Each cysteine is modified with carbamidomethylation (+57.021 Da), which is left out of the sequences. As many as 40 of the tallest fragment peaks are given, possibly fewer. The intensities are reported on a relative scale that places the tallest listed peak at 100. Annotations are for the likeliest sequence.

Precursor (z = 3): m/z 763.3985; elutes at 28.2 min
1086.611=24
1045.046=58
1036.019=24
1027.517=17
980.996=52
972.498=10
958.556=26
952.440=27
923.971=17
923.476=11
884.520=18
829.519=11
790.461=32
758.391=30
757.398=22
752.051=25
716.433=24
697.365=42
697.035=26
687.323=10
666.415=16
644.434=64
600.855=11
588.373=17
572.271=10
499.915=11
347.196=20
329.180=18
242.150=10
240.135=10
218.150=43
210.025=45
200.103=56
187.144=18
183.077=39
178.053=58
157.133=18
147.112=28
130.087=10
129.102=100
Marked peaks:
129.102	y1-H2O
130.087	y1-NH3
147.112	y1
183.077	b2-NH3
200.103	b2
218.150	y2
242.150	int(IQ)
329.180	y3-H2O
347.196	y3
572.271	b5
588.373	y5
697.035	y17^3
697.365	y17^3 13C
716.433	y6
757.398	parent-H2O^3
829.519	y7
923.476	y15^2
923.971	y15^2 13C
958.556	y8
972.498	y16-NH3^2
980.996	y16^2
1027.517	b17-NH3^2
1036.019	b17^2
1045.046	y17^2
1086.611	y9
What it could be: {"AQKDEEKMEIQEIQLKEAK": 0.99}
Mods: none; Elemental formula: C97H166N26O35S; Bonds covered: 12 of 18; Protein: Tropomyosin alpha-1 chain (TPM1, P09493); Location: 134-152; Taxon: Homo sapiens; Order not fixed by the main ion series: A1-Q2, E6-I10, L15-K16

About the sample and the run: The sample analysed here came from Homo sapiens. Experimental condition: strain: HUVEC; material: endothelial cell lysate immunoprecipitate; genotype: p130Cas 15F mutant overexpression; treatment: VEGF; time: 10 min; extract: p130Cas IP; method: nanoLC-MS/MS Q Exactive, label-free DDA. Proteins were cut into peptides with trypsin. Fragmentation = HCD.